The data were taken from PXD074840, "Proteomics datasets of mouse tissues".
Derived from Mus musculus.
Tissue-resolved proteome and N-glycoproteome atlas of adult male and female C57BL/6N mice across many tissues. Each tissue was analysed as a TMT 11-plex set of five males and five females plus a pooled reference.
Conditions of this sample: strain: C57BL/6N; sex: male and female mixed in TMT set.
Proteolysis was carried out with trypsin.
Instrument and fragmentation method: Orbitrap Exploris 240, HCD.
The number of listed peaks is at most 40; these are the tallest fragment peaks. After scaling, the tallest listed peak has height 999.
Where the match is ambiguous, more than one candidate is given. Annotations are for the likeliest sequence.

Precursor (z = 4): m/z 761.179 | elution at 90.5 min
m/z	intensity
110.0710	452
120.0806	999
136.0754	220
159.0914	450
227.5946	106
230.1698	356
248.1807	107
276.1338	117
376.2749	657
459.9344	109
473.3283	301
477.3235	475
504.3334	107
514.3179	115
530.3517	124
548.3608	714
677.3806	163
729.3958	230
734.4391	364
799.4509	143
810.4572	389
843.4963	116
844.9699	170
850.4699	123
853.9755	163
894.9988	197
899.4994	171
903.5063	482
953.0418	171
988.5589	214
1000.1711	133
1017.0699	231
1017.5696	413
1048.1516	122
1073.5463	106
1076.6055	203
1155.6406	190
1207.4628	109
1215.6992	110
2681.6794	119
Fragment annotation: y1 (376.2749), y2 (477.3235), y3 (548.3608), y4 (734.4391), b3 (514.3179), b4 (677.3806), b10(2+) (810.4572), b11(2+) (853.9755), b12(2+) (903.5063), b13(2+) (953.0418), b14(2+) (988.5589), b15(2+) (1017.0699), y3-18 (530.3517), b11-18(2+) (844.9699), b12-17(2+) (894.9988), int FQ (276.1338), immonium F (120.0806), immonium Y (136.0754), immonium W (159.0914), whole tag (230.1698), b15(2+)+i (1017.5696)
Assignment: [+229.1629]-GVQYLN[+0.9840]EIK[+229.1629]DSVVAGFQWATK[+229.1629] [very likely]
Elemental formula: C132[13C]12H224N29[15N]3O39
Calculated monoisotopic mass: 3040.6842 Da
Bonds covered: 12 of 20
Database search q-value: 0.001
Organism: Mus musculus
Residues the ladder does not order: G1-Q3, L5-D10, F16-Q17